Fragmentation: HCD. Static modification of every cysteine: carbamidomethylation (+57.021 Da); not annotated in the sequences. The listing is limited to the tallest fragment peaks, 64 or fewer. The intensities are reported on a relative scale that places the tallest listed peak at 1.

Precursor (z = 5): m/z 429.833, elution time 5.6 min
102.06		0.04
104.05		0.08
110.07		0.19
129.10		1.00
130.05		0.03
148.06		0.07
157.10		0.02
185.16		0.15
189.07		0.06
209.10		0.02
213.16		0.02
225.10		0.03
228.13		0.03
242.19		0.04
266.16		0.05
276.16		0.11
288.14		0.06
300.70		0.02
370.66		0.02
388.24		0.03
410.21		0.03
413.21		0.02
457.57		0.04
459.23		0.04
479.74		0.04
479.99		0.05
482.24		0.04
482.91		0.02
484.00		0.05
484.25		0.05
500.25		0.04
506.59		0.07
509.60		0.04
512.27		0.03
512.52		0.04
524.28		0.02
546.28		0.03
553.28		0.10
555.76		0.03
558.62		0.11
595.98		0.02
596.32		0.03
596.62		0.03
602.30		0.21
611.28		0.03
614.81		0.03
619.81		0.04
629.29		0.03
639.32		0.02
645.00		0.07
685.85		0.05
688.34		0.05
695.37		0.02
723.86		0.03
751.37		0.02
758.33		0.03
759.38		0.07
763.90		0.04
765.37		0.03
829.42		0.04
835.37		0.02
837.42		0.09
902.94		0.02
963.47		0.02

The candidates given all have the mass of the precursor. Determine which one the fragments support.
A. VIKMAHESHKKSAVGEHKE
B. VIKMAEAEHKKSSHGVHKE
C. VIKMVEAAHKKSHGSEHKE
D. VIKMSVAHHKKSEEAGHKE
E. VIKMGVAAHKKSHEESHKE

E fits best.

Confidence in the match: 0.99
Peak annotations: 102.06 [E immonium] | 104.05 [M immonium] | 110.07 [H immonium] | 129.10 [int GV-CO] | 130.05 [y1-H2O+] | 148.06 [y1+] | 157.10 [int GV] | 185.16 [a2+] | 189.07 [int MG] | 209.10 [int AH] | 213.16 [b2+] | 225.10 [int SH] | 228.13 [int GVA] | 242.19 [int IK] | 266.16 [int HK] | 276.16 [y2+] | 288.14 [int MGV] | 370.66 [y6-H2O++] | 413.21 [y3+] | 459.23 [y11+++] | 482.24 [y4-H2O+] | 482.91 [y12+++] | 500.25 [y4+] | 506.59 [y13+++] | 555.76 [y9++] | 558.62 [y15+++] | 602.30 [y16+++] | 611.28 [y5-H2O+] | 619.81 [y10++] | 629.29 [y5+] | 645.00 [y17+++] | 688.34 [y11++] | 723.86 [y12++] | 758.33 [y6+] | 759.38 [y13++] | 837.42 [y15++] | 902.94 [y16++]